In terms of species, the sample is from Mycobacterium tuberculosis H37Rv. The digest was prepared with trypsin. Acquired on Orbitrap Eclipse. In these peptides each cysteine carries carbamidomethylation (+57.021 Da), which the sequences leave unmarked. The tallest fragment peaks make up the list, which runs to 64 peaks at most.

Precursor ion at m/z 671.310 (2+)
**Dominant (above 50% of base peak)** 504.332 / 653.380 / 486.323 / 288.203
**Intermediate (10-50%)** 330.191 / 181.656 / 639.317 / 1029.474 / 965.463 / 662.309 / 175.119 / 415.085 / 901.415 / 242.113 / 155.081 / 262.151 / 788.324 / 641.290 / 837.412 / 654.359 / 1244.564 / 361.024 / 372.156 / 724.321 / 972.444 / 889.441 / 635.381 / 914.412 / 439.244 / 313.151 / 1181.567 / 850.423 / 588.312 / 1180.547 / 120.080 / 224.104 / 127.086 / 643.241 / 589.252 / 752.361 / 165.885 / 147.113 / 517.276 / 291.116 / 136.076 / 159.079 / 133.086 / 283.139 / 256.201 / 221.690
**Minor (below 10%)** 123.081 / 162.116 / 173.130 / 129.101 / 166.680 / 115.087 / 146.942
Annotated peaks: y1 (175.12); y2 (262.15); y5 (641.29); y6 (788.32); y7 (901.42); y8 (972.44); y9 (1029.47); y12 (1244.56); b2 (155.08); b3 (242.11); b4 (313.15); y7-CH4SO (837.41); b3-H2O (224.10); a2 (127.09); prec-H2O(2+) (662.31); imm(Y) (136.08)
Likeliest peptide: PGSAGALM[Oxidation]SYESR
Match confidence: 0.99
Close rivals: none
Calculated mass: 1340.6031 Da; Protein: Probable aldehyde dehydrogenase (Rv0458, P9WNY1); Position in protein: 7-19; Protein's organism: Mycobacterium tuberculosis